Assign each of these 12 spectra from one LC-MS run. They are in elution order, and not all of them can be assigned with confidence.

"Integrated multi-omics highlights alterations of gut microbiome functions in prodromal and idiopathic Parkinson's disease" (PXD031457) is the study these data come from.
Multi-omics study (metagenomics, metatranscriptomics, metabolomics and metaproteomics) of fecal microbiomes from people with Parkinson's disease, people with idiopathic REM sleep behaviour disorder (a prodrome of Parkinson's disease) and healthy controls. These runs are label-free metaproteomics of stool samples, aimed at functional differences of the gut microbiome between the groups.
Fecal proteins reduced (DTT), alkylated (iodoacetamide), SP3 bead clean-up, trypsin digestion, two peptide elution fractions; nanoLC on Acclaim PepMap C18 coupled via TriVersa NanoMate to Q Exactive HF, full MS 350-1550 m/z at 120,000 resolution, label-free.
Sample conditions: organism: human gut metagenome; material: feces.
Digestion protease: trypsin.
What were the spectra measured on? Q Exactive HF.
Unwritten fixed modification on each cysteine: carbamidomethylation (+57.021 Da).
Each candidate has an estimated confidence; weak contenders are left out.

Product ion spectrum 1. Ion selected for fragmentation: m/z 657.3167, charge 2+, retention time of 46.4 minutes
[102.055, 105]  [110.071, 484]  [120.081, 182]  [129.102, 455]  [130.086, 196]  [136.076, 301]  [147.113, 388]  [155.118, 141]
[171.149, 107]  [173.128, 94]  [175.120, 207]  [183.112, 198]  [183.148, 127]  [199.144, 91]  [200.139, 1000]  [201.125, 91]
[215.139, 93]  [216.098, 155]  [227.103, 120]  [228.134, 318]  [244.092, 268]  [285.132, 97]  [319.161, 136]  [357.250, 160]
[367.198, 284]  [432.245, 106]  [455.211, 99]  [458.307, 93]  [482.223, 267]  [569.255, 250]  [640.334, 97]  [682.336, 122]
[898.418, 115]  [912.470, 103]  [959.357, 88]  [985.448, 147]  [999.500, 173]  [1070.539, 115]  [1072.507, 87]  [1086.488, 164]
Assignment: NLTSSELSN[Deamidated]GYK
Probability correct: 99%
Assigned peaks:
a2	200.139
y1-H2O	129.102
y1	147.113
b2	228.134
immonium Y	136.076
y3	367.198
y4	482.223
y5	569.255
int LS-H2O	183.112
y1-NH3	130.086
y10	1086.488
y9	985.448
y6	682.336
y8	898.418
immonium E	102.055
int LS-CO	173.128
int LT	215.139
int LS	201.125

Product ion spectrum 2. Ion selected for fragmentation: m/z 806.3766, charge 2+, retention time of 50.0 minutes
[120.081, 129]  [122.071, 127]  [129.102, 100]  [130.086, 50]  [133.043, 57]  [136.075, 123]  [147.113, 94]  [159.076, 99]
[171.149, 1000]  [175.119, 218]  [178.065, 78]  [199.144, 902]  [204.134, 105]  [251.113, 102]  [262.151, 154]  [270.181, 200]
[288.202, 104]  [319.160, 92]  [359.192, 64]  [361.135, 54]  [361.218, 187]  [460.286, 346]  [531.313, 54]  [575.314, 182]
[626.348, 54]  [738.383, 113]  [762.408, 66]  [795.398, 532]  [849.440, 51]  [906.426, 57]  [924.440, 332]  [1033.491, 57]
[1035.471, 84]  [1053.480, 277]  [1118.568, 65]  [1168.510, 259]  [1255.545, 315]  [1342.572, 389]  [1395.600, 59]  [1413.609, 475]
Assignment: VVASSDEEGYDVVSR
Probability correct: 99%
Assigned peaks:
a2	171.149
b2	199.144
y7	795.398
y13	1413.609
y12	1342.572
y4	460.286
y8	924.440
y11	1255.545
y9	1053.480
y10	1168.510
y1	175.119
b3	270.181
y3	361.218
y5	575.314
y2	262.151
immonium Y	136.075
y6	738.383
int AS	159.076
y9-H2O	1035.471
y13-H2O	1395.600
y8-H2O	906.426
int ASSD	361.135

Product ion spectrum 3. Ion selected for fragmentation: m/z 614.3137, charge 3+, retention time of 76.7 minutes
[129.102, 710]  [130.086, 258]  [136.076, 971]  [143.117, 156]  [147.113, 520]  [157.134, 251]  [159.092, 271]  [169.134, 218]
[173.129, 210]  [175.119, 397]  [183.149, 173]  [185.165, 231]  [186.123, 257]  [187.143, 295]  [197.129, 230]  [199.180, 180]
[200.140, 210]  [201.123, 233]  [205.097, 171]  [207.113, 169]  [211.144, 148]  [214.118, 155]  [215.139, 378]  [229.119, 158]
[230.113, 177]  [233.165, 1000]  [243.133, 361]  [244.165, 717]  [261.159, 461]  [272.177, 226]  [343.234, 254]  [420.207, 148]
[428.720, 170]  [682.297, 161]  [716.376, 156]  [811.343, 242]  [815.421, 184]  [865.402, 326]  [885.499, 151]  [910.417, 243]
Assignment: FLLTGSSGSFQATHYPK
Probability correct: 75%
Not ruled out: something else (25%)
Assigned peaks:
a2	233.165
immonium Y	136.076
y2	244.165
y1-H2O	129.102
y1	147.113
b2	261.159
y1-NH3	130.086
y6	716.376

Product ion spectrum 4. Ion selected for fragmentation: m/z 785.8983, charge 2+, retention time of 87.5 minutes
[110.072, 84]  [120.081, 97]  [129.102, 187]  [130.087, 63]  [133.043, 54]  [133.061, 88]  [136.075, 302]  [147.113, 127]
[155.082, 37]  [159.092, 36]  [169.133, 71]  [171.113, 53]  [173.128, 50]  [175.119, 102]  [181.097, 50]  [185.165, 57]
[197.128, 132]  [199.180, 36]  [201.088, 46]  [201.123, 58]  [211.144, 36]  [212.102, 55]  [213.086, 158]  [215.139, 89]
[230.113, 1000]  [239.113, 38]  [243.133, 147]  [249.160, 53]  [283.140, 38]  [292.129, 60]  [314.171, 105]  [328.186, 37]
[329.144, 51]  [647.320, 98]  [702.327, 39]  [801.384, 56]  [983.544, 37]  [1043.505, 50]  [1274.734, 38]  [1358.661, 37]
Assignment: AASAACLGVLAEQVPN
Probability correct: 80%
Not ruled out: something else (20%)
Assigned peaks:
b3	230.113
y2-NH3	213.086
int LAE	314.171
y1	133.061
b9	801.384
b3-H2O	212.102
immonium C(cam)	133.043
int AEQ	329.144
b8	702.327
b4-H2O	283.140

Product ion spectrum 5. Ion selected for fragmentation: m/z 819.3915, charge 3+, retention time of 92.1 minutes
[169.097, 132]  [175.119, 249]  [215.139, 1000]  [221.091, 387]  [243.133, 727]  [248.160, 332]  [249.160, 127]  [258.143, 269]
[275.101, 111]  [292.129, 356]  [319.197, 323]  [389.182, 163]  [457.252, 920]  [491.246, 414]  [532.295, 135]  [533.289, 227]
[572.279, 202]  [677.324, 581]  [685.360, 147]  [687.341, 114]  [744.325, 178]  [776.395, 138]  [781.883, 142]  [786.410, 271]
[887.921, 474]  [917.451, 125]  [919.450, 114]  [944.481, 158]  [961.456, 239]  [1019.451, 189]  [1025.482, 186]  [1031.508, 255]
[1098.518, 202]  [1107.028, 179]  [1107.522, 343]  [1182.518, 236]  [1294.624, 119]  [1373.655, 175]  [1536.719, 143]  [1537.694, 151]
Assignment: LEYGAFPDRPYDSPAVWGDATK at M+1
Probability correct: 99%
Assigned peaks:
a2	215.139
b2	243.133
y6	677.324
y16²⁺	887.921
y5	491.246
int YG	221.091
int YGA	292.129
y2	248.160
y3	319.197
y10	1031.508
y17²⁺	961.456
y19²⁺	1025.482
int PDRPYD	744.325
y9	944.481
y14²⁺	781.883
y7	776.395
int PA	169.097

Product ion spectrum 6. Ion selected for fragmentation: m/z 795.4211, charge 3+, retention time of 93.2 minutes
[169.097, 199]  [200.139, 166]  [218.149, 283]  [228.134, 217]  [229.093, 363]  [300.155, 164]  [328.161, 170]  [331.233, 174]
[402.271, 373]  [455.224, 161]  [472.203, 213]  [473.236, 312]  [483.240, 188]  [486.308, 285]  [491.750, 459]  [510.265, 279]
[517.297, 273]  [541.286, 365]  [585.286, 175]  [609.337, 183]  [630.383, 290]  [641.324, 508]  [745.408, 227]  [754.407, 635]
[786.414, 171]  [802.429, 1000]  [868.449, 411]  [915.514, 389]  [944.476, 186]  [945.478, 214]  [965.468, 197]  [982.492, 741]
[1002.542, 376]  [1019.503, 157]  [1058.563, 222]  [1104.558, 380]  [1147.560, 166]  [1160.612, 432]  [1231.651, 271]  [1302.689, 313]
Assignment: KNETPAINNVAAGTSLGDIDALAK at M+1
Probability correct: 99%
Assigned peaks:
y8	802.429
b9	982.492
b7	754.407
b6	641.324
b9²⁺	491.750
y12	1160.612
b8	868.449
y9	915.514
y10	1002.542
y4	402.271
b10²⁺	541.286
int NN	229.093
y14	1302.689
b4	473.236
y6	630.383
y2	218.149
int PAINN	510.265
y5	517.297
y13	1231.651
y7	745.408
int IN	228.134
int PA	169.097
b9-NH3	965.468
b9-NH3²⁺	483.240
int PAINNV	609.337
y3	331.233
int NNV	328.161
y2-H2O	200.139
int IDA	300.155
b4-H2O	455.224

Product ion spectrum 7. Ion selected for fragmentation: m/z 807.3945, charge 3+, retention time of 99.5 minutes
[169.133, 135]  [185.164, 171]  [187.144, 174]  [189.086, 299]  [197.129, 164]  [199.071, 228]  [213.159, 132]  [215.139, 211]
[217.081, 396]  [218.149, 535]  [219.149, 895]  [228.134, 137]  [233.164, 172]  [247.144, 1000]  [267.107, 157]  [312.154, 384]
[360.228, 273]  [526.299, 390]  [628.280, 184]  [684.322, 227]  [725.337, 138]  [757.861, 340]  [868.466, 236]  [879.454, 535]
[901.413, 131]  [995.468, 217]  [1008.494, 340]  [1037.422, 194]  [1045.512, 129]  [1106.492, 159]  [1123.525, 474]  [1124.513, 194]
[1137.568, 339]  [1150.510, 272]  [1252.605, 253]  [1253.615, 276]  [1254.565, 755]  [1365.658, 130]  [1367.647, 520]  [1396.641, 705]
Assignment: DTLTGIQMGHIDGPDGWVHEIK at M+1
Probability correct: 90%
Assigned peaks:
b2	217.081
y4	526.299
b3-H2O	312.154
y10	1137.568
a2	189.086
y11 isotope	1253.615
y11	1252.605
y7	868.466
b2-H2O	199.071
y16-NH3²⁺	901.413
y12	1365.658
y19²⁺	1045.512

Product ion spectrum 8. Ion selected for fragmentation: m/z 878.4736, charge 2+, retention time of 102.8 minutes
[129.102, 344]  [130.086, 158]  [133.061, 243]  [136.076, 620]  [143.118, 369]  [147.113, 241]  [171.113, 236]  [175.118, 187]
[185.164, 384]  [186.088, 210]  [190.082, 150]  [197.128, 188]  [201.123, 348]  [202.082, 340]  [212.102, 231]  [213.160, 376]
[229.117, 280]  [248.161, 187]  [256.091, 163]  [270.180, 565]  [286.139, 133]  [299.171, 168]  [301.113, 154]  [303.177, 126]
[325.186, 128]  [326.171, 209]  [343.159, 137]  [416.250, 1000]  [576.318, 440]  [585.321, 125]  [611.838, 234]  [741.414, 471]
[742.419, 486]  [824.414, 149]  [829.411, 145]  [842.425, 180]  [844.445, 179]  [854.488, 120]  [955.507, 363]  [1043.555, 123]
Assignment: VLGIGDASGMLPIDPATK at M+1
Probability correct: 90%
Assigned peaks:
y4	416.250
b3	270.180
y7 isotope	742.419
y7	741.414
a2	185.164
b2	213.160
y1-H2O	129.102
y1	147.113
int PID	326.171
y2	248.161
y1-NH3	130.086
int GIGD	343.159
int IGD	286.139

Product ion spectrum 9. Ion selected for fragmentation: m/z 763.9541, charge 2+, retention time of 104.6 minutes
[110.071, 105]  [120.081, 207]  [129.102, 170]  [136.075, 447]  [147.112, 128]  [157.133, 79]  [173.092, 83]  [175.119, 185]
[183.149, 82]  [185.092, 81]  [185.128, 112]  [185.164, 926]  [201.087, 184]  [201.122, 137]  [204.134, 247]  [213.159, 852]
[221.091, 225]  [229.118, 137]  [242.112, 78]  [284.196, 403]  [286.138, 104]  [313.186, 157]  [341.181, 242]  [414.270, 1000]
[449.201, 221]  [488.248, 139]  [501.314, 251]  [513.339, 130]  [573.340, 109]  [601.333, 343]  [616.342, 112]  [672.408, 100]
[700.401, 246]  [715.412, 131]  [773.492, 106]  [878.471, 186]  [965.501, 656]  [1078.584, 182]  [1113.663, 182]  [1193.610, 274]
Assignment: VIAEPSGVFLVPLGK at M+1
Probability correct: 99%
Assigned peaks:
y4	414.270
a2	185.164
b2	213.159
b3	284.196
int PSGVFL	601.333
y2	204.134
int PSGV	341.181
immonium F	120.081
int AE	201.087
y11	1113.663
y1-H2O	129.102
int PSGVF	488.248
y5	513.339
y1	147.112
int IA	185.128
y7	773.492
int AE-CO	173.092
int PS	185.092
int IA-CO	157.133
int PSG	242.112

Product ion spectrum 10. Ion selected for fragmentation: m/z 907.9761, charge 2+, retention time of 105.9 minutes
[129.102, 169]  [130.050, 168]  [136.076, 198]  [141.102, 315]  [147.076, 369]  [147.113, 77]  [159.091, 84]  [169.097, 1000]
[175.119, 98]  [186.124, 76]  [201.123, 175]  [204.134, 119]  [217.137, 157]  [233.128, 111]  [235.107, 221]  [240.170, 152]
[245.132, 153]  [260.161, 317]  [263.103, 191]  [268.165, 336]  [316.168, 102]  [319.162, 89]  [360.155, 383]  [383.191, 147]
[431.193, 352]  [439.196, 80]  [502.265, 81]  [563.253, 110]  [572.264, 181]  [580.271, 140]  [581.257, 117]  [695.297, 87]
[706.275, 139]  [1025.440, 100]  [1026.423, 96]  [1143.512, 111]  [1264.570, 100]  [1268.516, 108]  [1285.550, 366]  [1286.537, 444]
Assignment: MLAQANQSNQGVLSLLQ
Probability correct: 85%
Not ruled out: something else (15%)
Assigned peaks:
y1	147.076
y2	260.161
y1-NH3	130.050
a2	217.137
b2	245.132
b11	1143.512
b3	316.168

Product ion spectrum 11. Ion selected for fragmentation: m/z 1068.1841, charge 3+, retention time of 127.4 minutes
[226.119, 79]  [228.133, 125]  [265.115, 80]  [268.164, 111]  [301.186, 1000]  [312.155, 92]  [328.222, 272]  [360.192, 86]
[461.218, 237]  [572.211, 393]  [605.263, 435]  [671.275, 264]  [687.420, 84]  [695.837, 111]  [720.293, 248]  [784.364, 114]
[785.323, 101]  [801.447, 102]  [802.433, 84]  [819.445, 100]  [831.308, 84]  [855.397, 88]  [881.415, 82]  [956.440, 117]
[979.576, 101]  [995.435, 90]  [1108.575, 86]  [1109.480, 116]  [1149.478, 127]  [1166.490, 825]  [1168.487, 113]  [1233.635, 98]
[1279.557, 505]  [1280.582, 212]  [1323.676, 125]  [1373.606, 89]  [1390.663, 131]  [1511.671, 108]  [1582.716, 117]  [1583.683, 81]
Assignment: TILYTLNPCANEVIATM[Oxidation]LGNFQDGSCPGK at M+2
Probability correct: 90%
Assigned peaks:
y3	301.186
y11	1166.490
y12	1279.557
y6	605.263
int PCANE	572.211
b3	328.222
y7	720.293
y4	461.218
b12	1390.663
y11-NH3	1149.478
int LN	228.133
y10	1109.480
b7-H2O	801.447
b7	819.445
y9	995.435
b7-NH3	802.433
b6-H2O	687.420
int YT	265.115

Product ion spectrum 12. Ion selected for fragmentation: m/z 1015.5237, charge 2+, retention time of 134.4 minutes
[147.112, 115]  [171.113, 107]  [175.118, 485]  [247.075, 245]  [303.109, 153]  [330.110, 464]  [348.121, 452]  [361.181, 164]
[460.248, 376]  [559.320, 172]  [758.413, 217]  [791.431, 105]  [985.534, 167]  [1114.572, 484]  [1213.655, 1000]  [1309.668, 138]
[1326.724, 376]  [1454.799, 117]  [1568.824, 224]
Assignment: DMTLNQIVENIAQVVADR at M+1
Probability correct: 99%
Assigned peaks:
y11	1213.655
y1	175.118
y10	1114.572
b3-H2O	330.110
b3	348.121
y4	460.248
y12	1326.724
b2	247.075
y14	1568.824
y7	758.413
y5	559.320
y9	985.534
y3	361.181
y13	1454.799
int VA	171.113